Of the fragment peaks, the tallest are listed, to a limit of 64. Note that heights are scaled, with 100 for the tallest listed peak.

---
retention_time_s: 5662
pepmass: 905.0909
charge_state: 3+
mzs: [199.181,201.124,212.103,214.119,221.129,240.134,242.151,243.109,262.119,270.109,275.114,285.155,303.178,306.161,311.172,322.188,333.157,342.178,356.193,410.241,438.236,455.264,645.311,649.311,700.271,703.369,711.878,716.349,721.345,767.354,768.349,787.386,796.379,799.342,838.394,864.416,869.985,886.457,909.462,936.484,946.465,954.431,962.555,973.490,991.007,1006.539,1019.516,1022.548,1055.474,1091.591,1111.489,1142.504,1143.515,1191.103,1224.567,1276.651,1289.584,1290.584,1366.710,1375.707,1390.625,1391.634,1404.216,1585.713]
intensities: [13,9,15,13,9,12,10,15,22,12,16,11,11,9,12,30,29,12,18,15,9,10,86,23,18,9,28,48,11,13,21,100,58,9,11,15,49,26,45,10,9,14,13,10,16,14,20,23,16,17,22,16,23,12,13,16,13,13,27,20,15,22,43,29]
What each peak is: 322.188 is y2, 767.354 is b7, 768.349 is y6, 838.394 is b8, 954.431 is y7, 1055.474 is y8, 1111.489 is b11, 1142.504 is y9, 1224.567 is b12, 1289.584 is y10, 1290.584 is y10 isotope, 1390.625 is y11, 1391.634 is y11 isotope
Call: ALAHC[Carbamidomethyl]DVAESGLVTFSTWTETDFR
Estimated probability: 0.90
PTMs: carbamidomethylation on C5 | Monoisotopic mass: 2712.2490 Da | Error: +0.7 ppm | Intensity explained: 16% | Protein match: Cytochrome b6-f complex iron-sulfur subunit, chloroplastic (petC, P49728) | Observed mass: 2712.251 Da | Order taken from the database: A1-V7, E9-G11, T19-D22, F23-R24

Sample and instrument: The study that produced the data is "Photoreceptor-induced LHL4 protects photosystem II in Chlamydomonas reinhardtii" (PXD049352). The biological source of the sample is Chlamydomonas reinhardtii. Protease for the digest: trypsin. MS instrument: Orbitrap Exploris 480.